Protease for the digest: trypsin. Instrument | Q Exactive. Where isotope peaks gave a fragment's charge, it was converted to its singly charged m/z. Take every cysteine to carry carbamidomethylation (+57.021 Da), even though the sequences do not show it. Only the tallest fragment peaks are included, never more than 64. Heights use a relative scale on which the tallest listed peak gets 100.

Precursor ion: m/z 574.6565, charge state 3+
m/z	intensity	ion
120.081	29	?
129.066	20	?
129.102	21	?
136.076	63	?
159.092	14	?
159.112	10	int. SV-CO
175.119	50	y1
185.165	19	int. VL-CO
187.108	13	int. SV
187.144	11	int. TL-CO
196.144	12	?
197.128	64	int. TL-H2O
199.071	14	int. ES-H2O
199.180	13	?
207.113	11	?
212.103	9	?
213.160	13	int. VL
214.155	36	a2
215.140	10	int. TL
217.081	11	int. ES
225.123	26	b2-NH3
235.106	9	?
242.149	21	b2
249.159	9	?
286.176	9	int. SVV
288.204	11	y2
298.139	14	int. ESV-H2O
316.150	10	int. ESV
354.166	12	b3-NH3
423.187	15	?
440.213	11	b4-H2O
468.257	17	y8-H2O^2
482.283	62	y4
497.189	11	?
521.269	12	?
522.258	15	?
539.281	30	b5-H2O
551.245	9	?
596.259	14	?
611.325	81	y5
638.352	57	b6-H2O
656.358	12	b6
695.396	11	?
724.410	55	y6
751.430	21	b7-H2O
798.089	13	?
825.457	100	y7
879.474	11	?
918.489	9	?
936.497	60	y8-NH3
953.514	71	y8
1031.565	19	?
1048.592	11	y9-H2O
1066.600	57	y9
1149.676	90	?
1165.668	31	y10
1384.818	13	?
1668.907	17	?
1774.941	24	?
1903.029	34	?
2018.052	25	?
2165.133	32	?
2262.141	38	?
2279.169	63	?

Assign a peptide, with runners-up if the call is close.
QIESVVLQTLEGHLR
Estimated probability: 0.99
Close rivals: nothing close

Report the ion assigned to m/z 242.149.
m/z 242.149, ion b2, the first 2 residues (QI), charge 1+.

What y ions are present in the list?
y1, y2, y4, y5, y6, y7, y8, y9 and y10.

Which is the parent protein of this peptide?
Band 7 domain-containing protein (NEMVEDRAFT_v1g189130, A7SF43), residues 98 to 112.